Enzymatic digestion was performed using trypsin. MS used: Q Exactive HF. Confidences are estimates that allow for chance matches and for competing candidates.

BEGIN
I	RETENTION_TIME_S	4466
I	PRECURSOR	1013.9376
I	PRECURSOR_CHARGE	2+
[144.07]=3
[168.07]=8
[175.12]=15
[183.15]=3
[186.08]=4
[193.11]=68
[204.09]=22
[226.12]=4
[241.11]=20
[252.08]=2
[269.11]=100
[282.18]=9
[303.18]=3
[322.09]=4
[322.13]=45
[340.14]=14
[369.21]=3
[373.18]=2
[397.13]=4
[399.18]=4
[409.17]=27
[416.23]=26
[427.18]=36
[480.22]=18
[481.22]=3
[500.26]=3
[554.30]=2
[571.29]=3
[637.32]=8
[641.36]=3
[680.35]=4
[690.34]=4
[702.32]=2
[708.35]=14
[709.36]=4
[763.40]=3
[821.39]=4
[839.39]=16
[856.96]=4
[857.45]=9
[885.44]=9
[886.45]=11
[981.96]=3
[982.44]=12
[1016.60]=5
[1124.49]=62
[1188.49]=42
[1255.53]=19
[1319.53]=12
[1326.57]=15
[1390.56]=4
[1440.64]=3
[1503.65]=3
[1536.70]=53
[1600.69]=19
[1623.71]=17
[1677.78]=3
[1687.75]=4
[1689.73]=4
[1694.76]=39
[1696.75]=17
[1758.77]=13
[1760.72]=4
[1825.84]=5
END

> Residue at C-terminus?
R, arginine.

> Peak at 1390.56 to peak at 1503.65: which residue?
Peak-to-peak difference 113.09; matches leucine or isoleucine (L/I), residue mass 113.08.

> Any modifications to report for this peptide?
Yes, it has oxidation on M16.

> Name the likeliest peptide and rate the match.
{"HMASPLAMPSMMFDSM[+15.9949]AR": "very likely"}

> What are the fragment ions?
b2 (269.11), y10-CH4SO (1124.49), y14-CH4SO (1536.70), b3-H2O (322.13), y10 (1188.49), y16-CH4SO (1694.76), b4 (427.18), b4-H2O (409.17), y4-CH4SO (416.23), a2 (241.11), y11-CH4SO (1255.53), y14 (1600.69), y4 (480.22), b8 (839.39), y1 (175.12), y12-CH4SO (1326.57), b7 (708.35), b3 (340.14), y16 (1758.77), y11 (1319.53), int(PLA) (282.18), b6 (637.32), a7 (680.35), y12 (1390.56), a4 (399.18), b7-H2O (690.34), b8-H2O (821.39), y13 (1503.65), int(ASPL) (369.21)